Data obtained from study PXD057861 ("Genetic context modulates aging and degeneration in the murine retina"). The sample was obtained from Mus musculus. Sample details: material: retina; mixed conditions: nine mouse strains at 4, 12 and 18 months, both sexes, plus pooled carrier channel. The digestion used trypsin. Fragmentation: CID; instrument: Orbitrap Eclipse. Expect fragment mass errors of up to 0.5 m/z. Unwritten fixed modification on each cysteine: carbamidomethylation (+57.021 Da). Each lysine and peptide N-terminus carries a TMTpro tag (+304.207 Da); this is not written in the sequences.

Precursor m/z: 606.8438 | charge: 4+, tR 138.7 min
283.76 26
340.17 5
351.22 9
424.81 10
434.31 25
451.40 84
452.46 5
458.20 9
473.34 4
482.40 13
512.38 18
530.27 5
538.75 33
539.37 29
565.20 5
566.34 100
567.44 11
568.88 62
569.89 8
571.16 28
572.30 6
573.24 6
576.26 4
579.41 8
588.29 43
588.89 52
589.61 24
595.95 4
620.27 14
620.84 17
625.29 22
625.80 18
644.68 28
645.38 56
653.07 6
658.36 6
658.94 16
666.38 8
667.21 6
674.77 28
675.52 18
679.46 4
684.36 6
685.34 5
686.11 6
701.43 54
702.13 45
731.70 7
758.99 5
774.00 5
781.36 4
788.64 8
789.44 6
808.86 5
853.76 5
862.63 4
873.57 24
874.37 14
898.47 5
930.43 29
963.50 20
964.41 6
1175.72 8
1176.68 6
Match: EPGLFDLVIINDDLDK
Confidence: 99%
Mass error: +0.7 ppm
Intensity explained: 59%
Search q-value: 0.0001
From protein: Guanylate kinase (Guk1, Q64520)
Interpreted peaks:
* 283.76 = y_2(2+)
* 351.22 = b_4(2+)
* 424.81 = b_5(2+)
* 434.31 = b_1
* 451.40 = y_1
* 452.46 = y_1 isotope
* 482.40 = b_6(2+)
* 512.38 = y_6(2+)
* 566.34 = y_2
* 567.44 = y_2 isotope
* 568.88 = y_7(2+)
* 579.41 = b_8-18(2+)
* 588.29 = b_3 or b_8(2+)
* 625.29 = y_8(2+)
* 645.38 = b_9(2+)
* 674.77 = y_9(2+)
* 679.46 = y_3
* 701.43 = b_4 or b_10(2+)
* 731.70 = y_10(2+)
* 862.63 = y_12(2+)
* 873.57 = b_13(2+)
* 930.43 = b_14(2+)
* 963.50 = b_6
* 964.41 = b_6 isotope
* 1175.72 = b_8
* 1176.68 = b_8 isotope